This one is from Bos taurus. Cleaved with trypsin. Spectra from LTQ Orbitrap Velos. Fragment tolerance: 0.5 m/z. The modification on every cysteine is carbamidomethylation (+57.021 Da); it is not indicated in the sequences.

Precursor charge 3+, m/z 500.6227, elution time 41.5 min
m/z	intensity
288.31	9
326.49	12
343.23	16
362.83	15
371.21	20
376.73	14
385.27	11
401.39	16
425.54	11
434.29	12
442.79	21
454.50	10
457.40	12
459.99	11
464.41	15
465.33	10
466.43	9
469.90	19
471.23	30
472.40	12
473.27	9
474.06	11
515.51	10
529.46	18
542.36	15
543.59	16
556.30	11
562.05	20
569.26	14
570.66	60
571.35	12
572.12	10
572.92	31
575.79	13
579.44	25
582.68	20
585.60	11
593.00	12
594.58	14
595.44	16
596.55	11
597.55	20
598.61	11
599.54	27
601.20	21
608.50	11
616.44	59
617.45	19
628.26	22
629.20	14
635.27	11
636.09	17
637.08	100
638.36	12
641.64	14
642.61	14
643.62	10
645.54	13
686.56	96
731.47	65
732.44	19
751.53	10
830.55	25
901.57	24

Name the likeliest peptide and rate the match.
KVDQKAVDSQILR - confident, 99%

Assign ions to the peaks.
  288.31 y2
  343.23 b3
  385.27 b7++
  401.39 y3
  471.23 b4
  472.40 b4 iso1
  515.51 y9++
  529.46 y4
  579.44 y10++
  616.44 y5
  617.45 y5 iso1
  637.08 y11++
  686.56 y12++
  731.47 y6
  732.44 y6 iso1
  751.53 b7-H2O
  830.55 y7
  901.57 y8

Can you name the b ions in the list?
b3, b4 and b7.

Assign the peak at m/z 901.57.
The ion at m/z 901.57 is y8, corresponding to the last 8 residues (AVDSQILR), charge 1+.